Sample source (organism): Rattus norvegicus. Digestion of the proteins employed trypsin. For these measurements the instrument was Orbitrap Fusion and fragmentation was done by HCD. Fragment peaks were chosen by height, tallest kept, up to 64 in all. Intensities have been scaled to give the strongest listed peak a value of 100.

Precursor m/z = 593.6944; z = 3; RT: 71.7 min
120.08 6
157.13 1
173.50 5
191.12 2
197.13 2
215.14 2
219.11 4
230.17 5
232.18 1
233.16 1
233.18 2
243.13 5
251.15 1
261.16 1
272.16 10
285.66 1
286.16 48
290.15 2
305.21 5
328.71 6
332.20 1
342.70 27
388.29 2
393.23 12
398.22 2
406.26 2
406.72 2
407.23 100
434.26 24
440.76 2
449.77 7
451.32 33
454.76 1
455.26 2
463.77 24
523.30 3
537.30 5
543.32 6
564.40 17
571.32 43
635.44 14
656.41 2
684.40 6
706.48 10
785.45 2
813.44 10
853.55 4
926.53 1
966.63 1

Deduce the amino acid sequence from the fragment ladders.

The precursor's neutral mass is 1778.061 Da, given m/z 593.6944 and charge 3+.

y ions, from the C-terminus, starting at water plus a proton (19.018):
y1 451.32: +432.30 = K(+304.21)
y2 564.40: +113.08 = L/I
y3 635.44: +71.04 = A
y4 706.48: +71.04 = A
y5 853.55: +147.07 = F
y6 966.63: +113.08 = L/I
Step from the final y ion to the whole peptide (MH+): 812.44 = an unread stretch

We read the b series from the N-terminus, starting from a proton (1.007):
b1 434.26: +433.25 = E with the terminal +304.21
b2 571.32: +137.06 = H
b3 684.40: +113.08 = L/I
b4 813.44: +129.04 = E
b5 926.53: +113.09 = L/I

Match = [TMTpro]-EHLEIFAAIK[TMTpro], mass (calc.) = 1778.059 Da. The masses do not tell L from I, so that choice is not read from the ladders.

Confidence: very high
Ion assignments: 120.08 [immonium F], 191.12 [int FA-CO], 215.14 [int LE-CO], 219.11 [int FA], 233.16 [int IF-CO], 243.13 [int LE], 251.15 [int HL], 261.16 [int IF], 286.16 [b2++], 290.15 [int FAA], 305.21 [cleaved tag], 332.20 [int IFA], 342.70 [b3++], 398.22 [b4-H2O++], 406.26 [a1], 407.23 [b4++], 434.26 [b1], 451.32 [y1], 454.76 [b5-H2O++], 463.77 [b5++], 537.30 [b6++], 543.32 [a2], 564.40 [y2], 571.32 [b2], 635.44 [y3], 656.41 [a3], 684.40 [b3], 706.48 [y4], 785.45 [a4], 813.44 [b4], 853.55 [y5], 926.53 [b5], 966.63 [y6]